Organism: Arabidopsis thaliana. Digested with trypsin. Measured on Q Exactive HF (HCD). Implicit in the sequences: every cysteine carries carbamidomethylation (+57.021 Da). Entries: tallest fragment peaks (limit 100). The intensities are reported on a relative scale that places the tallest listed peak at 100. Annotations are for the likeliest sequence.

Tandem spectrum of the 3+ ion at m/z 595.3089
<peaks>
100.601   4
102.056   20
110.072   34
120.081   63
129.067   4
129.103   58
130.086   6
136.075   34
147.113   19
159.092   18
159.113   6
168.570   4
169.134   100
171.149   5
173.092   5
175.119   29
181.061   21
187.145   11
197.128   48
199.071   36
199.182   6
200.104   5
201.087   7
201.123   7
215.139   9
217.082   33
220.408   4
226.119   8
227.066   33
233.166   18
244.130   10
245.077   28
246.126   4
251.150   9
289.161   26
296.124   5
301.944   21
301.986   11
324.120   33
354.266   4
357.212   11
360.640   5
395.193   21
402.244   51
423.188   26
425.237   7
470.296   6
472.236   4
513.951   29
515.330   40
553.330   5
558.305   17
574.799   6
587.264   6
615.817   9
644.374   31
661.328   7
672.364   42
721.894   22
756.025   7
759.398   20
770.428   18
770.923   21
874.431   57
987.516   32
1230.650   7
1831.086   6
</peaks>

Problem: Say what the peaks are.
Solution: 175.119 [y1], 289.161 [y2], 402.244 [y3], 515.330 [y4], 644.374 [y5], 759.398 [y6], 874.431 [y7], 987.516 [y8], 558.305 [y9 2+], 1230.650 [y10], 615.817 [y10 2+], 672.364 [y11 2+], 721.894 [y12 2+], 770.428 [y13 2+], 513.951 [y13 3+], 245.077 [b2], 227.066 [b2-H2O], 324.120 [b3-H2O], 423.188 [b4-H2O], 102.056 [a1], 217.082 [a2], 169.134 [int. PV-CO], 197.128 [int. PV], 244.130 [int. DK], 357.212 [int. LDK], 425.237 [int. DPVL], 470.296 [int. LDKI], 770.923 [y13 2+ 13C]

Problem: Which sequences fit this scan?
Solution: EDPVLDKIDDELLNR (confidence 0.99)